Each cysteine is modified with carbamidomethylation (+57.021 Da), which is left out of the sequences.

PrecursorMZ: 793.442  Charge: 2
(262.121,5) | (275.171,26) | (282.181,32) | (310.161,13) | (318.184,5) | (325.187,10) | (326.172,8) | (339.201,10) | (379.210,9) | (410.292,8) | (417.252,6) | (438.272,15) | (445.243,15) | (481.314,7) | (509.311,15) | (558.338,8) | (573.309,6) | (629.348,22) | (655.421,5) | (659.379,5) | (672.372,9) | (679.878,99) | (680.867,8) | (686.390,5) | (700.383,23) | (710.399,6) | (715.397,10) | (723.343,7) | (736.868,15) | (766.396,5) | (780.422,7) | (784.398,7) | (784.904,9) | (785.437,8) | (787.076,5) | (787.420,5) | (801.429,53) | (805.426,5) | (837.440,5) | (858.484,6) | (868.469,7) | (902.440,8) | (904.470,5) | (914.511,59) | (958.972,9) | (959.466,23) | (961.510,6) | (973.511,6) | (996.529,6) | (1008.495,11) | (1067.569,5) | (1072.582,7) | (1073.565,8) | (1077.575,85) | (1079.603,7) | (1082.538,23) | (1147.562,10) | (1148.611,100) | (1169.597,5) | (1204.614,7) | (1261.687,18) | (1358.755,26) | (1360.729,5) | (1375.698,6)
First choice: VGAPIAYLTAK[Biotin]GAK [0.90]
Mods: biotinylation on K11
Calculated mass: 1584.8698 Da
Bond coverage: 10 of 13
Residues whose order the peaks leave open: V1-G2, G12-K14
Interpreted peaks: [(275.17, "y3"), (282.18, "internal API"), (325.19, "b4"), (339.20, "internal GAPI"), (438.27, "b5"), (445.24, "internal PIAY"), (481.31, "a6"), (509.31, "b6"), (629.35, "y4"), (659.38, "internal PIAYLT"), (672.37, "b7"), (679.88, "y11++"), (700.38, "y5"), (715.40, "y12++"), (784.40, "y6-NH3"), (801.43, "y6"), (914.51, "y7"), (1077.58, "y8"), (1148.61, "y9"), (1261.69, "y10"), (1358.76, "y11")]

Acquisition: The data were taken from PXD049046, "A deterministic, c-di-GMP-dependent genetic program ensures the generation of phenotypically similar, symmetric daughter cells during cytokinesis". Source species: Myxococcus xanthus. Proteolysis was carried out with trypsin. How were the spectra acquired? On Orbitrap Exploris 480, using HCD.